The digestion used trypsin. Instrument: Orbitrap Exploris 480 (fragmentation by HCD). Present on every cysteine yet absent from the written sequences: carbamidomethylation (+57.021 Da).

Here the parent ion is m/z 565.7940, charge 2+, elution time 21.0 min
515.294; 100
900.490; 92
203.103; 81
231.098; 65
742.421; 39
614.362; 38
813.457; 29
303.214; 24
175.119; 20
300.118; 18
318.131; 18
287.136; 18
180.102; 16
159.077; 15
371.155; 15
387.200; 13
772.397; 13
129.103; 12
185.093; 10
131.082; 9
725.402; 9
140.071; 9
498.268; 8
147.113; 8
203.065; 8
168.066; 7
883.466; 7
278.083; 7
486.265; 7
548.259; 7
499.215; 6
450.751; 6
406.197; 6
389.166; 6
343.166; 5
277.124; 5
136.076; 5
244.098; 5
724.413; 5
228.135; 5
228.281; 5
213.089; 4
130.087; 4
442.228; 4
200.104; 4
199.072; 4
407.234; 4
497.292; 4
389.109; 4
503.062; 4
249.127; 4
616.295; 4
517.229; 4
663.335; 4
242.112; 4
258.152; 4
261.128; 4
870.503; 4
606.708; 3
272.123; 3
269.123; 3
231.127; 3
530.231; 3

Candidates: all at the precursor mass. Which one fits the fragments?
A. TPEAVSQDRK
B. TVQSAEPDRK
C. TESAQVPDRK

TESAQVPDRK, listed as C.

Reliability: 0.99
Ion assignments: y1-H2O at 129.103; y1-NH3 at 130.087; internal SA-CO at 131.082; y1 at 147.113; internal SA at 159.077; internal AQ at 200.104; a2 at 203.103; b2-H2O at 213.089; internal QV at 228.135; b2 at 231.098; internal SAQ-H2O at 269.123; internal SAQ at 287.136; b3-H2O at 300.118; y2 at 303.214; b3 at 318.131; b4-H2O at 371.155; b4 at 389.166; y7++ at 407.234; y8++ at 450.751; y4-NH3 at 498.268; b5-H2O at 499.215; y4 at 515.294; b5 at 517.229; y5 at 614.362; b6 at 616.295; y6-H2O at 724.413; y6-NH3 at 725.402; y6 at 742.421; y7 at 813.457; y8-NH3 at 883.466; y8 at 900.490